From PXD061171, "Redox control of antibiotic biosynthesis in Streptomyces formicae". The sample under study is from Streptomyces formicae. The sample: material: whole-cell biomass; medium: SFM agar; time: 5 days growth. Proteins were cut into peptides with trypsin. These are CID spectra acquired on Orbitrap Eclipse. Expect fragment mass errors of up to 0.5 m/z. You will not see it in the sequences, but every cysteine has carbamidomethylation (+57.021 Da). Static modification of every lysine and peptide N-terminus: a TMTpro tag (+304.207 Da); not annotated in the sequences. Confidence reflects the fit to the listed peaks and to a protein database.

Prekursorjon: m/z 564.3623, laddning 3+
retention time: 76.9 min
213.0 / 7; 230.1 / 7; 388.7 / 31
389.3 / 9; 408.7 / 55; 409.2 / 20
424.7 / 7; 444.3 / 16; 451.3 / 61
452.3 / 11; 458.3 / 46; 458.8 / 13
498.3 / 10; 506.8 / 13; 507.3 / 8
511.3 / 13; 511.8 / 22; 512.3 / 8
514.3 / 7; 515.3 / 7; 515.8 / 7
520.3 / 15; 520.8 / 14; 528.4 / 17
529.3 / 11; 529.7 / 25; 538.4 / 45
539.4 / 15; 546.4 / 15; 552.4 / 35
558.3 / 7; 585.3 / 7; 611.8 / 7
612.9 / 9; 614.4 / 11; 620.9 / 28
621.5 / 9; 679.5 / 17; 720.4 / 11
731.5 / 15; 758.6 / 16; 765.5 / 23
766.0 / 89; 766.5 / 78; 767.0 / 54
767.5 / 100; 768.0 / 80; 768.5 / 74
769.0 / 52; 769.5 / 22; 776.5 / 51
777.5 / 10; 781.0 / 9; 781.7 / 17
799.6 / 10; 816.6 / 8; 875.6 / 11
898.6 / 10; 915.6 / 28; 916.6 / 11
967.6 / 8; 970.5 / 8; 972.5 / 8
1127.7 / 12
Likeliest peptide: RLLEVPDLK, probability 0.99
Molecular formula: C65[13C]14H137N15[15N]4O20
Calculated monoisotopic mass: 1690.0638 Da
Precursor mass error: +0.7 ppm
Intensity explained: 28%
Bond coverage: 5 of 8
Residues the ladder does not order: R1-E4
Interpreted peaks: 451.3: y1 | 679.5: y3 | 776.5: y4 | 388.7: y4^2+ | 875.6: y5 | 816.6: b4 | 408.7: b4^2+ | 915.6: b5 | 458.3: b5^2+ | 506.8: b6^2+ | 1127.7: b7 | 620.9: b8^2+ | 611.8: b8-18^2+ | 546.4: a2 or y2-18 | 452.3: y1 isotope | 777.5: y4 isotope | 916.6: b5 isotope